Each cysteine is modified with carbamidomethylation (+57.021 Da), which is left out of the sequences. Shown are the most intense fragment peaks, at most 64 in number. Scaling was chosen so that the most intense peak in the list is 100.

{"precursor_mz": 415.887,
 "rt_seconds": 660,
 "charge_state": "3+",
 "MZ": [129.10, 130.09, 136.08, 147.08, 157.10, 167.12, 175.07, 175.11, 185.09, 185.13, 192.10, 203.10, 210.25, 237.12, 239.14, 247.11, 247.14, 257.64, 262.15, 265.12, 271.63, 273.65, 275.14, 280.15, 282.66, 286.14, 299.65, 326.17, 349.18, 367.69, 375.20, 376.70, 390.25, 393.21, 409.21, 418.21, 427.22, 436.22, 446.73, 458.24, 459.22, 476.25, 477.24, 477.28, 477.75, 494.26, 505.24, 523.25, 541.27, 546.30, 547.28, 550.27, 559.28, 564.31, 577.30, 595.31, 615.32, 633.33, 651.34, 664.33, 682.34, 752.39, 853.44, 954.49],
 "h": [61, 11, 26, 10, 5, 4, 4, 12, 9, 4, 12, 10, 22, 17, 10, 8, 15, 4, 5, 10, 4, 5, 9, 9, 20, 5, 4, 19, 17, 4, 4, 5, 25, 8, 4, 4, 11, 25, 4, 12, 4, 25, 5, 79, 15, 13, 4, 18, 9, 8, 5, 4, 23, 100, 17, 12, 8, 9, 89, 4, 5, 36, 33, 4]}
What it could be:
1) KYTTTSSSSRK | high
Calculated mass: 1244.6361 Da; Cleavages seen: 9 of 10; Observed mass: 1244.639 Da
Ion assignments:
- y1-H2O, 129.10
- y1-NH3, 130.09
- imm Y, 136.08
- int SS-CO, 147.08
- int SS, 175.07
- int TT-CO, 175.11
- int TT-H2O, 185.09
- int TT, 203.10
- int YT-CO, 237.12
- y4^2+, 239.14
- int YT-H2O, 247.11
- int YT, 265.12
- y5-H2O^2+, 273.65
- b2-NH3, 275.14
- y5^2+, 282.66
- y6^2+, 326.17
- y7-H2O^2+, 367.69
- b3-H2O, 375.20
- y7^2+, 376.70
- y3, 390.25
- b3, 393.21
- int SSSR, 418.21
- y8^2+, 427.22
- b4-H2O, 476.25
- y4, 477.28
- y9^2+, 477.75
- b4, 494.26
- b10-H2O^2+, 541.27
- y5-H2O, 546.30
- y5-NH3, 547.28
- b10^2+, 550.27
- y10^2+, 559.28
- y5, 564.31
- b5-H2O, 577.30
- b5, 595.31
- y6-H2O, 633.33
- y6, 651.34
- b6-H2O, 664.33
- b6, 682.34
- y7, 752.39
- y8, 853.44
- y9, 954.49

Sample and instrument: Organism: Homo sapiens. Recorded for this sample: material: stimulated saliva; extract: LysC and trypsin digest; method: nano-LC C18 reversed phase, Q Exactive HF, top12 DDA HCD. These are HCD spectra.